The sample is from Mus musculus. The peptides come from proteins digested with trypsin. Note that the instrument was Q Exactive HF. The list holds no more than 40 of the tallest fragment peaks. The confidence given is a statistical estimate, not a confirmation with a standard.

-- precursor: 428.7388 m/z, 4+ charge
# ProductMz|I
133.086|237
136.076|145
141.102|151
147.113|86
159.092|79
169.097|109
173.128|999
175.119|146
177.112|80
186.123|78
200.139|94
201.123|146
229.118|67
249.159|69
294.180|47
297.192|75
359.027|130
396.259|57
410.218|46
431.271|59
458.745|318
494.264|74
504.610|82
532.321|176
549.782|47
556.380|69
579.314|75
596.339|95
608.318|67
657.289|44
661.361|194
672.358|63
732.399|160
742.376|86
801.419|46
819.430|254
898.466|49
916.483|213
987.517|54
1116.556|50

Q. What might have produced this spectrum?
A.
1. SIPAKVEAPSAETQKR [0.99]

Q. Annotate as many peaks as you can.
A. 175.119 [y1 +R] | 431.271 [y3 +QK] | 532.321 [y4 +T] | 661.361 [y5 +E] | 732.399 [y6 +A] | 819.430 [y7 +S] | 410.218 [y7^2] | 916.483 [y8 +P] | 458.745 [y8^2] | 987.517 [y9 +A] | 494.264 [y9^2] | 1116.556 [y10 +E] | 608.318 [y11^2 +V] | 504.610 [y14^3 +PAK] | 201.123 [b2 +SI] | 249.159 [b5^2 +PAK] | 801.419 [y7-H2O] | 898.466 [y8-H2O] | 549.782 [y10-H2O^2] | 173.128 [a2] | 141.102 [internal PA-CO] | 169.097 [internal PA] | 200.139 [internal AK] | 229.118 [internal VE] | 297.192 [internal PAK] | 396.259 [internal PAKV] | 596.339 [internal PAKVEA]